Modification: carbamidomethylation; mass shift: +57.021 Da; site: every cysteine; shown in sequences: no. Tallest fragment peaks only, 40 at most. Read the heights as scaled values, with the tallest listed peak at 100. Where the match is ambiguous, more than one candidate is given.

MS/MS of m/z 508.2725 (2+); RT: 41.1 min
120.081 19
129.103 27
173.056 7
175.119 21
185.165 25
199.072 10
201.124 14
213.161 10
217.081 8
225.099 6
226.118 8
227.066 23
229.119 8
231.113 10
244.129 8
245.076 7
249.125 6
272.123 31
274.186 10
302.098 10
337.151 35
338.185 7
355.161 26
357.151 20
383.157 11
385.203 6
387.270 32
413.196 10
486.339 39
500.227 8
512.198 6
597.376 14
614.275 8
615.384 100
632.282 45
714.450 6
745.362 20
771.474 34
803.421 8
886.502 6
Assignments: 175.12 (y1 +R), 274.19 (y2 +V), 387.27 (y3 +I), 486.34 (y4 +V), 615.38 (y5 +E), 714.45 (y6 +V), 771.47 (y7 +G), 886.50 (y8 +D), 245.08 (b2 +ED), 302.10 (b3 +G), 597.38 (y5-H2O), 227.07 (b2-H2O), 383.16 (b4-H2O), 512.20 (b5-H2O), 217.08 (a2), 173.06 (int. DG), 185.17 (int. VI-CO), 201.12 (int. VE-CO), 213.16 (int. VI), 229.12 (int. VE), 272.12 (int. DGV)
Best candidate: EDGVEVIVR
Certainty: secure
Could also be: none
Theoretical neutral mass: 1014.5346 Da; From protein: Beta-cyclopiazonate dehydrogenase (cpaO, Q2UG11); Neutral mass: 1014.530 Da; Order not shown by the fragments: none

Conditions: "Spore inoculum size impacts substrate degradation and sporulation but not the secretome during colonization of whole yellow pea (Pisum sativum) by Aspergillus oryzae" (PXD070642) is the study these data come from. The study covers Lathyrus oleraceus and Aspergillus oryzae RIB40. Sample conditions: material: aqueous extract of colonized pea; time: 7 days; medium: whole yellow pea (solid-state fermentation). Digestion enzyme: trypsin. MS used: Orbitrap Exploris 480.